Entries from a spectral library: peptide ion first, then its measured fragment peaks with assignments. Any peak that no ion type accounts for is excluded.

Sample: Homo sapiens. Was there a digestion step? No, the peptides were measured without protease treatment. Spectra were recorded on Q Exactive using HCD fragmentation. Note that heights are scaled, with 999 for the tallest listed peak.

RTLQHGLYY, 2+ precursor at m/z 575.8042
(347.193, 999) b6++, (403.735, 467) b7++
(136.075, 360) imm. Y, (318.682, 189) b5++
(806.462, 173) b7, (485.266, 150) b8++
(345.144, 146) y2, (499.298, 137) b4
(693.379, 114) b6, (308.171, 110) int HGL
(636.357, 106) b5, (778.468, 93) a7
(182.081, 55) y1, (608.361, 46) a5
(652.309, 32) y5, (249.159, 32) int LY-CO
(566.797, 27) prec-H2O++, (338.680, 26) b6-NH3++
(277.154, 24) int LY, (171.113, 20) int GL
(195.088, 19) int HG, (969.520, 18) b8
(471.304, 14) a4, (371.240, 14) b3
(334.175, 14) int GLY, (941.531, 14) a8
Conf.: very strong